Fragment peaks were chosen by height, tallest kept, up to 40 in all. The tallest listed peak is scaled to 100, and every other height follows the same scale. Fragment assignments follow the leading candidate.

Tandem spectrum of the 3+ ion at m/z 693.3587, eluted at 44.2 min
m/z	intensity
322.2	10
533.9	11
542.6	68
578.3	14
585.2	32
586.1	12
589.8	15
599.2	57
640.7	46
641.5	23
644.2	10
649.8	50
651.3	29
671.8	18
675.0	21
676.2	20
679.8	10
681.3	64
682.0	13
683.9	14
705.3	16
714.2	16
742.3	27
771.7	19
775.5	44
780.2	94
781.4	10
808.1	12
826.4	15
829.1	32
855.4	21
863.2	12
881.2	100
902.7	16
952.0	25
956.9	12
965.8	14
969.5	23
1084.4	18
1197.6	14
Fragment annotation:
m/z 533.9: b9-H2O²⁺
m/z 542.6: b9²⁺
m/z 599.2: b10²⁺
m/z 640.7: b11-H2O²⁺
m/z 644.2: y16³⁺
m/z 649.8: b11²⁺
m/z 651.3: y5
m/z 705.3: b12-H2O²⁺
m/z 742.3: b6
m/z 771.7: b13²⁺
m/z 780.2: y6
m/z 829.1: b14²⁺
m/z 855.4: b7
m/z 863.2: y7-H2O
m/z 881.2: y7
m/z 902.7: b15²⁺
m/z 956.9: y16-H2O²⁺
m/z 965.8: y16²⁺
m/z 969.5: b8
m/z 1084.4: b9
m/z 1197.6: b10
Candidate: FPIRVELNDLTEDDFVR
Conf.: 0.99
Could also be: nothing close
Mods: none
Error: +3.0 ppm
Matched intensity: 64%
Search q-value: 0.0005
Measured neutral mass: 2077.054 Da
Stretches of unproven order: P2-E6, V16-R17

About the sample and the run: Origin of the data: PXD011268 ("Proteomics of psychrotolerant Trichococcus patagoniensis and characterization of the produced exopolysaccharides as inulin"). The material is from Trichococcus patagoniensis. Sample conditions: strain: DSM 18806T; material: cells; treatment: growth at 30 °C; extract: French press lysate, in-gel tryptic digest; fraction: gel slice b. The digestion used trypsin. Which instrument and fragmentation? LTQ Orbitrap and CID. Expect fragment mass errors of up to 0.5 m/z.